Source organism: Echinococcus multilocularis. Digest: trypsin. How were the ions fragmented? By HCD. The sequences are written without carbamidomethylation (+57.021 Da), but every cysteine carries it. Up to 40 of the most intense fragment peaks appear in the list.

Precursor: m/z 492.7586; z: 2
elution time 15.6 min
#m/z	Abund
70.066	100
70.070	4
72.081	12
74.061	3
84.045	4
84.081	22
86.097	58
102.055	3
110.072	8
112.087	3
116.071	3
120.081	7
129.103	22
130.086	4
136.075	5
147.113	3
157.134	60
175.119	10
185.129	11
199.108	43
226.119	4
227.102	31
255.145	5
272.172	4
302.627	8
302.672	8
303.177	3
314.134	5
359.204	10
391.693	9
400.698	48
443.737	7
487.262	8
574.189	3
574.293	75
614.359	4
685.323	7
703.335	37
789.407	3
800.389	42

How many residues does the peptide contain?
A total of 9 residues.

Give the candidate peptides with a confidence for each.
ALPESQSPR
Estimated probability: 99%
Other candidates: none close

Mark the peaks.
mz,ion
175.119,y1
272.172,y2
359.204,y3
487.262,y4
574.293,y5
703.335,y6
800.389,y7
400.698,y7++
185.129,b2
255.145,y2-NH3
685.323,y6-H2O
391.693,y7-H2O++
157.134,a2
199.108,int PE-CO
227.102,int PE
314.134,int PES
70.066,imm(P)
84.045,imm(E-H2O)
86.097,imm(L/I)
102.055,imm(E)
112.087,imm(R-NH3)

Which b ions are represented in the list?
b2.

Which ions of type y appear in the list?
y1, y2, y3, y4, y5, y6 and y7.

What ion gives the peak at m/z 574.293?
The peak at m/z 574.293 is y5: the last 5 residues (SQSPR), charge 1+.

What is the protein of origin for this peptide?
Myosin XV (EmuJ_001038000, A0A068YKH5), residues 2021 to 2029.